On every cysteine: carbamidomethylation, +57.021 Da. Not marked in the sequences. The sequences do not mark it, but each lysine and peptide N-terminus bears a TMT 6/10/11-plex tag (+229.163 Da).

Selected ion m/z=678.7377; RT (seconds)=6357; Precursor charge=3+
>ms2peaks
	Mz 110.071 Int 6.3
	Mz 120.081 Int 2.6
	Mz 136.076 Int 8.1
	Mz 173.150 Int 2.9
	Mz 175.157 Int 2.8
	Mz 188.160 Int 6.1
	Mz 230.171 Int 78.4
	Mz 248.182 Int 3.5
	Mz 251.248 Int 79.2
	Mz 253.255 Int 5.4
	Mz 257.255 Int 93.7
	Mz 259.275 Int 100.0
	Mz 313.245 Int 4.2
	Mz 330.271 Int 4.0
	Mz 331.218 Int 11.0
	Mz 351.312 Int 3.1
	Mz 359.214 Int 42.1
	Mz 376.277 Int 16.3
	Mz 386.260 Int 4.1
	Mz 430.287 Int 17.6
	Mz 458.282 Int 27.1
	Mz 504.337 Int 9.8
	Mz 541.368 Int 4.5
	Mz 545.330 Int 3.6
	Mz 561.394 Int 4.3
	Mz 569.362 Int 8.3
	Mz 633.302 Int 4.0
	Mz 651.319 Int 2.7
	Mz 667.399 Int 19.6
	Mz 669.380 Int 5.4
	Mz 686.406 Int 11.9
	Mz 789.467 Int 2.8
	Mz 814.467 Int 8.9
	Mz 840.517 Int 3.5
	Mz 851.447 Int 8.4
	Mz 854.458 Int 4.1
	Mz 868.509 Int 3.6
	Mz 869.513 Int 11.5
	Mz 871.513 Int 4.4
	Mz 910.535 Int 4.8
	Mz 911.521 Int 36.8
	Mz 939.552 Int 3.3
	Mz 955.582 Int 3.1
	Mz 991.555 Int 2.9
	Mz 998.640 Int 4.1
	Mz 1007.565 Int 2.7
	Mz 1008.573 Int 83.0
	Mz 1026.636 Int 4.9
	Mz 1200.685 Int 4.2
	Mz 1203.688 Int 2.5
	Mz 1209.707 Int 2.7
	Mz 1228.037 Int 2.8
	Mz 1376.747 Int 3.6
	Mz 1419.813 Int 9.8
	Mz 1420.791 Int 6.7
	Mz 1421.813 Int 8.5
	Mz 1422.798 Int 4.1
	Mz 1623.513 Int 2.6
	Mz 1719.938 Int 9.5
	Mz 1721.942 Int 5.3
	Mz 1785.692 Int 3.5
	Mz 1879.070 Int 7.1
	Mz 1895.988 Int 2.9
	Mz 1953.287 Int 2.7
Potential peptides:
1) EVPNKPPFYQK (99%)
Modifications: only the fixed ones; Bonds covered: 9 of 10; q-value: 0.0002; Precursor neutral mass: 2033.191 Da
Assigned peaks: {"1008.573": "y6", "230.171": "cleaved tag", "359.214": "b1", "911.521": "y5", "458.282": "b2", "667.399": "y3", "430.287": "a2", "376.277": "y1", "331.218": "a1", "504.337": "y2", "814.467": "y4", "569.362": "int PNK", "136.076": "imm Y", "669.380": "b4", "1026.636": "b5", "910.535": "int PNKPPF", "998.640": "a5", "633.302": "int PPFYQ", "991.555": "y6-NH3", "120.081": "imm F"}

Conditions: The sample comes from Mytilus galloprovincialis. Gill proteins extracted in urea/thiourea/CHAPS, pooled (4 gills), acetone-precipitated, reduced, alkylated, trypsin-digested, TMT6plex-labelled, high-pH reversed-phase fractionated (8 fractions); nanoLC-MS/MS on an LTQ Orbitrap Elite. Conditions of this sample: run type: fraction series; material: gills; mixed conditions: control, solvent control (acetone) and TDCPP 10 µg/L at 7 and 28 days; extract: high pH reversed-phase peptide fraction; fraction: fraction 7. Digested with trypsin. These spectra were measured on LTQ Orbitrap Elite.